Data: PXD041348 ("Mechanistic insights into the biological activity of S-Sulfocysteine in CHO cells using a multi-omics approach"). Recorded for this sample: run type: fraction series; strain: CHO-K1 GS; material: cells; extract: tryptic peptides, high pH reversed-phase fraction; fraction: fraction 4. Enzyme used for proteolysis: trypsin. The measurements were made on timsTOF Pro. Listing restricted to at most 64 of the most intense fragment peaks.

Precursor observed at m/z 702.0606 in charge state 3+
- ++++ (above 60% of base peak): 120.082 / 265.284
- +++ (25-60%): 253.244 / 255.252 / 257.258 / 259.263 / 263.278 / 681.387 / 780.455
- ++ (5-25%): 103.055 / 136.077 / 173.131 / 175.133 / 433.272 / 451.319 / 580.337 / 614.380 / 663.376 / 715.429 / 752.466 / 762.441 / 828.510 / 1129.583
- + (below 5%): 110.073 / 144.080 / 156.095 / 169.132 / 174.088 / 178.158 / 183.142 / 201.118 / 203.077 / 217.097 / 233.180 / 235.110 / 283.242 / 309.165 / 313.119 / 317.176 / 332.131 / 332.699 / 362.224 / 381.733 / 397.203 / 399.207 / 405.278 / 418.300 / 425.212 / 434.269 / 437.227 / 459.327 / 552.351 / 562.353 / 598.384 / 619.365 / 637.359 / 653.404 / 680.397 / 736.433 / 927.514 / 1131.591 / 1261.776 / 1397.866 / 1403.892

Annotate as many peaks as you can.
451.32 = y1+, 614.38 = y2+, 715.43 = y3+, 828.51 = y4+, 433.27 = b2+, 580.34 = b3+, 681.39 = b4+, 780.46 = b5+, 1129.58 = b8+, 663.38 = b4-H2O+, 762.44 = b5-H2O+, 405.28 = a2+, 120.08 = immonium F, 136.08 = immonium Y

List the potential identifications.
1. [TMTpro]-GAFTVFSDFLTYK[TMTpro] | 0.99

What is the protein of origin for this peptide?
Cathepsin B (Ctsb, G3H0L9), residues 251 to 263.

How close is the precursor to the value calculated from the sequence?
Theoretical m/z = 702.0585, thus error = +2.9 ppm.

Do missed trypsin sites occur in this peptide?
There are none.